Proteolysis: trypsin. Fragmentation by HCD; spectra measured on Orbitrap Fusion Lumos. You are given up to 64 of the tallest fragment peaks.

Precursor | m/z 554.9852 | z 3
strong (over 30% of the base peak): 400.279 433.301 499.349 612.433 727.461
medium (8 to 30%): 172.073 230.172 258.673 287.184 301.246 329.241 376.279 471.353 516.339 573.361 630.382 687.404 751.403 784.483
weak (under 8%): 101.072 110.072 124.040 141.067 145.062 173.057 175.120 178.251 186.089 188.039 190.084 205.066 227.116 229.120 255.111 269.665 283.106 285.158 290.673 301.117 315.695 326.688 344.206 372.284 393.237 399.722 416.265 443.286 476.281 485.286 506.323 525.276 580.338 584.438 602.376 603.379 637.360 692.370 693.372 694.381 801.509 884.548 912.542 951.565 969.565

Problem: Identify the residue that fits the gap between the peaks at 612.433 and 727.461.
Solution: With a residue mass of 115.027, aspartate (D) matches the gap of 115.028.

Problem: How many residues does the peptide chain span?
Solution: The peptide has 13 residues.

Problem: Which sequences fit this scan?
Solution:
* (+229.16)-VAVIDGQGGGM(+15.99)GK(+229.16) 99%

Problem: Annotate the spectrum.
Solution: 101.07 imm Q | 145.06 int(DG-CO) | 172.07 int(GGG) | 173.06 int(DG) | 186.09 int(GQ) | 205.07 int(GM(+15.99)) | 229.12 int(ID) | 230.17 tag ion | 258.67 y3-CH4SO²⁺ | 290.67 y3²⁺ | 301.12 int(DGQ) | 301.25 a1 | 329.24 b1 | 372.28 a2 | 376.28 y1 | 400.28 b2 | 433.30 y2 | 471.35 a3 | 499.35 b3 | 516.34 y3-CH4SO | 573.36 y4-CH4SO | 580.34 y3 | 584.44 a4 | 612.43 b4 | 630.38 y5-CH4SO | 637.36 y4 | 687.40 y6-CH4SO | 694.38 y5 | 727.46 b5 | 751.40 y6 | 784.48 b6 | 884.55 a7 | 912.54 b7 | 969.57 b8

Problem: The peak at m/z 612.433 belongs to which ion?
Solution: The peak at m/z 612.433 belongs to b4, i.e. the first 4 residues (VAVI), charge 1+.

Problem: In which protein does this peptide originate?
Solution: DUF3842 family protein (Dhaf_3632, B8FQW2), residues 3 to 15.

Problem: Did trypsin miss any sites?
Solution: Zero.